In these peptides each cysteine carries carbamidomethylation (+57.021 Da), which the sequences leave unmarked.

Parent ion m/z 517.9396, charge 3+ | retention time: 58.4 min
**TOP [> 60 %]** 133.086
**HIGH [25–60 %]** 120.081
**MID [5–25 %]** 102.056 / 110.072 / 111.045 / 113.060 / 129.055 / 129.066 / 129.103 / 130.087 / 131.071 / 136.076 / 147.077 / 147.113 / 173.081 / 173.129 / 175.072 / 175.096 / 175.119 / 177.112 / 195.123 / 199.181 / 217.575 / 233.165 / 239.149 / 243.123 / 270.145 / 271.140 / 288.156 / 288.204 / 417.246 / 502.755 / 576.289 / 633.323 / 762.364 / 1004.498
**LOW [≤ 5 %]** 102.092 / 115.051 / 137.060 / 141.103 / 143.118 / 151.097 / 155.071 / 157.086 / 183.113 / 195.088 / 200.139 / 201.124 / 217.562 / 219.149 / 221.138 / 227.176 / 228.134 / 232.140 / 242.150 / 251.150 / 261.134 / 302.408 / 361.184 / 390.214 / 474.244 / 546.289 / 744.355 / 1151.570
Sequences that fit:
1. SSLLFK(+114.04)ESEEIR | high, 99%
Elemental formula: C67H110N18O24
Precursor error: +1.9 ppm
Protein match: Folliculin-interacting protein 1 (FNIP1, Q8TF40)
Measured neutral mass: 1550.797 Da
Peak assignments: 102.06 = E immonium | 120.08 = F immonium | 147.08 = a2 | 175.07 = b2 | 175.12 = y1 | 270.15 = b3-H2O | 288.16 = b3 | 288.20 = y2 | 417.25 = y3 | 502.76 = y7 2+ | 546.29 = y4 | 576.29 = y8 2+ | 633.32 = y5 | 744.36 = y6-H2O | 762.36 = y6 | 1004.50 = y7 | 1151.57 = y8

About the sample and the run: Sample source (organism): Homo sapiens. Recorded for this sample: strain: U2OS; material: cells; treatment: MG132 (proteasome inhibitor); dose: 10 µM; time: 4 h; medium: DMEM with 10% fetal bovine serum; extract: diGly (K-ε-GG) antibody enrichment; fraction: pool P2. Protease for the digest: trypsin. Tandem mass spectra were obtained on Q Exactive by means of HCD fragmentation.